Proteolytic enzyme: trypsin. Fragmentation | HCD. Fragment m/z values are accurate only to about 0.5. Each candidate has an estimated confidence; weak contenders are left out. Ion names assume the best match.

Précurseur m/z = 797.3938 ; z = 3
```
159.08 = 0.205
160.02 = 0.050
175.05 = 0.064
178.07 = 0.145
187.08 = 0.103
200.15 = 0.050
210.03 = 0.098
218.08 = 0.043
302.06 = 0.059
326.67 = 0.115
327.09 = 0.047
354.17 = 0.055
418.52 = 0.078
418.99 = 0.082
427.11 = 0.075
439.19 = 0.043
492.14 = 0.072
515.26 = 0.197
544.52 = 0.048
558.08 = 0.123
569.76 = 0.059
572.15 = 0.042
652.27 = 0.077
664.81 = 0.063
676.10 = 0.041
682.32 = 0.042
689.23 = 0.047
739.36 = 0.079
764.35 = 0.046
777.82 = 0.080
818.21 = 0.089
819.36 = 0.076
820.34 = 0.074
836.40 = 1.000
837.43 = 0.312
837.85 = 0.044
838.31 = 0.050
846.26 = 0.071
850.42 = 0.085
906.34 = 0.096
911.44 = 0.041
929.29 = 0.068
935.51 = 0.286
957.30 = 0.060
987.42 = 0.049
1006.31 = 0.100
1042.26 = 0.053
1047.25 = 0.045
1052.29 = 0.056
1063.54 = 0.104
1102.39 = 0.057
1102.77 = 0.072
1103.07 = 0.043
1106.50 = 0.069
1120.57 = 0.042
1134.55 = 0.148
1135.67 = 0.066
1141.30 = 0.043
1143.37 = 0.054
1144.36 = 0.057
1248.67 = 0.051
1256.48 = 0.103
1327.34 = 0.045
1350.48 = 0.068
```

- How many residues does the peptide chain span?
  21 residues.

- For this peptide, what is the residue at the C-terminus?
  R (arginine).

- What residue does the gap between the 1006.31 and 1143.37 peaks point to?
  A difference of 137.06 is observed; it matches histidine (H), residue mass 137.06.

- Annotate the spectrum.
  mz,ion
175.05,y1 +R
515.26,y5
652.27,y6 +H
326.67,y6^2+
739.36,y7 +S
836.40,y8 +P
418.99,y8^2+
935.51,y9 +V
1063.54,y10 +K
1134.55,y11 +A
906.34,y16^2+
987.42,y17^2+ +Y
1102.39,y19^2+ +DD
187.08,b2 +SV
302.06,b3 +D
846.26,b7
1006.31,b8 +C(cam)
1143.37,b9 +H
572.15,b9^2+
1256.48,b10 +L
1327.34,b11 +A
777.82,b13^2+ +KV
159.08,a2
689.23,a6
1135.67,y11 iso1

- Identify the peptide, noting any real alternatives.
  SVDDYHEC(cam)HLAKVPSHAVVAR
Reliability: 99%